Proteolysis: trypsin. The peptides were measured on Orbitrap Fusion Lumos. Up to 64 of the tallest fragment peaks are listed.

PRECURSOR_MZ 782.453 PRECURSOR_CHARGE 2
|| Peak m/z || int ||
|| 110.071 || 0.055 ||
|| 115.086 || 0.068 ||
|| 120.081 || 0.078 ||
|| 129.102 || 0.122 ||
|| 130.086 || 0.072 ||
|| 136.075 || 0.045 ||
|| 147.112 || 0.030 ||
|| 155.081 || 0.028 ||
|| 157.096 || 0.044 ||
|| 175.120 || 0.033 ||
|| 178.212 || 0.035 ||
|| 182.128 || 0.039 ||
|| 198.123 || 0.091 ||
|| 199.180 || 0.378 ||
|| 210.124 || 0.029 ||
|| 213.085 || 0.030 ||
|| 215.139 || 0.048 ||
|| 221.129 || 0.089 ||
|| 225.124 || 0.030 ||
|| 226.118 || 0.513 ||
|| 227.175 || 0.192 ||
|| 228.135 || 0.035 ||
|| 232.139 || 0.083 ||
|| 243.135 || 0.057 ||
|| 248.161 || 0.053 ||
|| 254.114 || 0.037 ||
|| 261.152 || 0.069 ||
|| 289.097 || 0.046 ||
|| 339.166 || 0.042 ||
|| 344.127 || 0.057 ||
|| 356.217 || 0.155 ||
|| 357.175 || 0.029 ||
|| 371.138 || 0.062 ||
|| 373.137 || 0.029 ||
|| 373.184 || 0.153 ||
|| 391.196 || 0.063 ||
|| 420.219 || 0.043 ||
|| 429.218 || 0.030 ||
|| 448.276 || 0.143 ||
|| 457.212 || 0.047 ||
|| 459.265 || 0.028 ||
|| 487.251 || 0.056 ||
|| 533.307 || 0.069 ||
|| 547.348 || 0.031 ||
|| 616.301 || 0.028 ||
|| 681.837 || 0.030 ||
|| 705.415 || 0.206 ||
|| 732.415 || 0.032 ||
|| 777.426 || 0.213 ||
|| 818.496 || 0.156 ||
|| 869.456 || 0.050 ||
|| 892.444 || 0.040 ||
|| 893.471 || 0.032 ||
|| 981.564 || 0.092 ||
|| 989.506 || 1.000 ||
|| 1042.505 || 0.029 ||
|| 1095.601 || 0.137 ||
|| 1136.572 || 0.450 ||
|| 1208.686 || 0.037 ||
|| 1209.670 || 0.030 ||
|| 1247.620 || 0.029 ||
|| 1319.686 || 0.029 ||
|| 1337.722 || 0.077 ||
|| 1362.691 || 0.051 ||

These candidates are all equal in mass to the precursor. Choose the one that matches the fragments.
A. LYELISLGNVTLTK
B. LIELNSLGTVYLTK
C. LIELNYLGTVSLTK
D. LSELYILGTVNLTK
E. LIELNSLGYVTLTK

Chosen: C (LIELNYLGTVSLTK). Series b and y, matched ions: 3 for A, 8 for B, 12 for C, 3 for D and 8 for E.

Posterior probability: 99%
Annotation:
y1-H2O: 129.102
y1-NH3: 130.086
immonium Y: 136.075
y1: 147.112
a2: 199.180
b2: 227.175
y2: 248.161
int ELN-H2O: 339.166
b3: 356.217
int ELN: 357.175
int LNY: 391.196
y4: 448.276
y5: 547.348
y7: 705.415
y8: 818.496
y9: 981.564
y10: 1095.601
y11: 1208.686
y12: 1337.722